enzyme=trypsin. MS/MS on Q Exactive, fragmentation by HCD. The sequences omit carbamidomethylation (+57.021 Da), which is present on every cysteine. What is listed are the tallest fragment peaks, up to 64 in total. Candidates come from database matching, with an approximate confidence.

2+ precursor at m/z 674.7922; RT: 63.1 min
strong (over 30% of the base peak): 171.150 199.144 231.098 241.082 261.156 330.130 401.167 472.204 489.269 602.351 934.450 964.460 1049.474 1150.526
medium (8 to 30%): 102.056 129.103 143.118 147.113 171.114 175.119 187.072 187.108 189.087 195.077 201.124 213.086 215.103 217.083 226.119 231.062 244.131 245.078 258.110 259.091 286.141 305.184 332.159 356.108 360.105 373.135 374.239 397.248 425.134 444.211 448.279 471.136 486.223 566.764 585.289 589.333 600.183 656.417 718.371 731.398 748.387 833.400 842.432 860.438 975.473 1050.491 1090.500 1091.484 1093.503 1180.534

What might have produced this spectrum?
#1 EEDDEELDLNK, 0.90
#2 EDEDEELDLNK, 0.05

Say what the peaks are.
* 102.056 = a1
* 129.103 = y1-H2O
* 147.113 = y1
* 231.098 = a2
* 241.082 = b2-H2O
* 244.131 = y2-NH3
* 259.091 = b2
* 261.156 = y2
* 356.108 = b3-H2O
* 360.105 = int(EDD)
* 374.239 = y3
* 471.136 = b4-H2O
* 489.269 = y4
* 600.183 = b5-H2O
* 602.351 = y5
* 731.398 = y6
* 842.432 = y7-H2O
* 860.438 = y7
* 975.473 = y8
* 1090.500 = y9

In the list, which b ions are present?
b2.